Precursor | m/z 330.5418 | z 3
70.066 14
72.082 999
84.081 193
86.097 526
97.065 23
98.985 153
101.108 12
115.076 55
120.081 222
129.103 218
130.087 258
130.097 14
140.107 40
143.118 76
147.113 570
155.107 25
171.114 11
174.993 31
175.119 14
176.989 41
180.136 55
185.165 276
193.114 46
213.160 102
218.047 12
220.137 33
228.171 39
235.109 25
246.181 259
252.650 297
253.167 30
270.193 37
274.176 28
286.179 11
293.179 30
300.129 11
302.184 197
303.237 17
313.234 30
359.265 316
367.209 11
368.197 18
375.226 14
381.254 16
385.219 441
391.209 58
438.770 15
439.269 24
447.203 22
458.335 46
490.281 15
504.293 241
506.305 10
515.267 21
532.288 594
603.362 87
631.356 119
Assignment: LRDFVLVK - 99%
Modified residues: none; Theoretical neutral mass: 988.6070 Da; Precursor mass error: -3.4 ppm; Intensity explained: 81%; Cleavages seen: 7 of 7; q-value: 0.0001; Source protein: Histone acetyltransferase type B catalytic subunit (HAT1, O14929); Location: 285-292; Organism: Homo sapiens
Explained peaks:
ion	m/z
y1	147.113
y2	246.181
y3	359.265
y3 2+	180.136
y4	458.335
y7 2+	438.770
b2	270.193
b3	385.219
b3 2+	193.114
b4	532.288
b5	631.356
y1-H2O	129.103
y1-NH3	130.087
y2-H2O	228.171
b2-NH3	253.167
b3-H2O	367.209
b3-NH3	368.197
b4-NH3	515.267
a4	504.293
a5	603.362
internal VL-CO	185.165
internal VL	213.160
V immonium	72.082
K-NH3 immonium	84.081
L/I immonium	86.097
K immonium	101.108
F immonium	120.081

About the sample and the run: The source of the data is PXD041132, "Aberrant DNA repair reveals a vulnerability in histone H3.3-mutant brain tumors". Species of origin: Homo sapiens. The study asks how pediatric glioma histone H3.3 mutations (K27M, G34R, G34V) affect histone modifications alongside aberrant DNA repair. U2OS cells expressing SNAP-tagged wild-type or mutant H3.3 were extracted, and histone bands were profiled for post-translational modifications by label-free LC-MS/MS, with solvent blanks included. The sample: strain: U2OS; material: cells (histone gel bands from total extract). The digest was prepared with trypsin. Spectra were acquired by HCD fragmentation; the instrument was Q Exactive HF.